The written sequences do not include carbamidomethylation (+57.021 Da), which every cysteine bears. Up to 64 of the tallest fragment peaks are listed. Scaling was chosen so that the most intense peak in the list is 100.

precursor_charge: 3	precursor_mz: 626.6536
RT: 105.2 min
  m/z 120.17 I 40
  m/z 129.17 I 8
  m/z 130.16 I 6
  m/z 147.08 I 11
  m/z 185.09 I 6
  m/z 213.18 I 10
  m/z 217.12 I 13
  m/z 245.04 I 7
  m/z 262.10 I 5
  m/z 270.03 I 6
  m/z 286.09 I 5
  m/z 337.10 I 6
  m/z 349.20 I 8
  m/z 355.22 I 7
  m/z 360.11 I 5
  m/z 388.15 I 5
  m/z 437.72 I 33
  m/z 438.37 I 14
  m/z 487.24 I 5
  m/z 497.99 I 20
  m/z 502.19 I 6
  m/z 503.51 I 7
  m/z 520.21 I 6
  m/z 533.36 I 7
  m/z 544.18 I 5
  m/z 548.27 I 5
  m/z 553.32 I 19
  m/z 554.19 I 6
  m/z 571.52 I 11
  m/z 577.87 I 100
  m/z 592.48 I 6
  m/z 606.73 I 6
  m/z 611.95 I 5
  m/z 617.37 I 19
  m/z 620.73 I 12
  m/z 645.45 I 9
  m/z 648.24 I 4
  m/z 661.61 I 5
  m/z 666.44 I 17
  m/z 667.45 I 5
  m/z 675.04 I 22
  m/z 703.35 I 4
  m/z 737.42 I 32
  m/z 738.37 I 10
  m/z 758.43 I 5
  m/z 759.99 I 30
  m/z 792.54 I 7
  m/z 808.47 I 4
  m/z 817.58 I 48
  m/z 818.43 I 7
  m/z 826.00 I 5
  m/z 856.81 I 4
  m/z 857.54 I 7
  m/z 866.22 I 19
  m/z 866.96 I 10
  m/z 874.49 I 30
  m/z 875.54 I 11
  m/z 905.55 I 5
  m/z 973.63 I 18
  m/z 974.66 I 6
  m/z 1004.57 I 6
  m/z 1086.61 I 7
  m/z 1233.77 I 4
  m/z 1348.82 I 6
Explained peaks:
ion	m/z
y1 +K	147.08
y2 +D	262.10
y3 +S	349.20
y5 +GF	553.32
y6 +I	666.44
y7 +A	737.42
y8 +H	874.49
y8(2+)	437.72
y9 +V	973.63
y9(2+)	487.24
y10 +I	1086.61
y11 +F	1233.77
y12 +D	1348.82
y12(2+)	675.04
y14(2+) +GI	759.99
y15(2+) +D	817.58
y16(2+) +P	866.22
y16(3+)	577.87
b3 +FPD	360.11
b6 +GID	645.45
b7 +F	792.54
b8 +I	905.55
b9 +V	1004.57
b10(2+) +H	571.52
y1-18	129.17
a2	217.12
y11(2+) or a6	617.37
precursor-18(3+)	620.73
immonium F	120.17
y5 isotope	554.19
y6 isotope	667.45
y7 isotope	738.37
y8 isotope	875.54
y9 isotope	974.66
Match: FPDGIDFIVHAIGFSDK, probability 0.99
Modifications: none
Calculated monoisotopic mass: 1876.9359 Da
Precursor mass error: +1.6 ppm
Explained intensity: 74%
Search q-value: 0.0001
Protein match: Enoyl-[acyl-carrier-protein] reductase [NADH] (fabI, A0A1S1PBD6)
Protein positions: 83-99

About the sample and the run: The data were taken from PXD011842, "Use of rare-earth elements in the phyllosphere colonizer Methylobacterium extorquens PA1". The sample was sourced from Methylorubrum extorquens PA1. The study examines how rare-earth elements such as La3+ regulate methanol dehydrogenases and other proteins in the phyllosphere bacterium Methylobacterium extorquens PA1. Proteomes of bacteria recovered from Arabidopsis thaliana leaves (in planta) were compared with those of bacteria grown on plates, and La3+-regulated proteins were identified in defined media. Conditions of this sample: strain: PA1; material: bacterial cells. Proteins were subjected to digestion with trypsin. These are HCD spectra acquired on Orbitrap Fusion. Fragment tolerance: 0.5 m/z.